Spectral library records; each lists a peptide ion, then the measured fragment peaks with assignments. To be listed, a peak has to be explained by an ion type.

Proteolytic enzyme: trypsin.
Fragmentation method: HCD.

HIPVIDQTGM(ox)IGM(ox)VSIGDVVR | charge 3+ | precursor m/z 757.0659
110.072 -> 38 = imm(H)
175.119 -> 28 = y(1)
187.109 -> 18 = internal-VS
205.066 -> 14 = internal-GM(ox)
223.156 -> 100 = a(2)
229.120 -> 15 = internal-ID
251.151 -> 85 = b(2)
286.141 -> 37 = internal-IGD
373.257 -> 22 = y(3)
447.276 -> 15 = b(4)
472.252 -> 22 = b(9)-18^2+
545.305 -> 37 = y(5)
658.389 -> 25 = y(6)
745.422 -> 88 = y(7)
844.496 -> 42 = y(8)
961.509 -> 19 = b(9)
984.551 -> 49 = y(10)-64
1048.548 -> 36 = y(10)
1108.546 -> 21 = b(10)
Match probability: 0.90

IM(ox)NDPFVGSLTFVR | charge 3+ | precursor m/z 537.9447
120.081 -> 100 = imm(F)
173.129 -> 11 = internal-SL-28
175.120 -> 41 = y(1)
197.130 -> 11 = b(2)-64
201.124 -> 12 = internal-SL
215.140 -> 9 = internal-LT
217.136 -> 7 = internal-PF-28
245.131 -> 10 = internal-PF
421.258 -> 7 = y(3)
490.199 -> 24 = b(4)
522.310 -> 23 = y(4)
587.252 -> 12 = b(5)
722.426 -> 8 = y(6)
734.319 -> 15 = b(6)
761.435 -> 8 = y(7)-18
779.445 -> 48 = y(7)
878.518 -> 9 = y(8)
Match probability: 0.99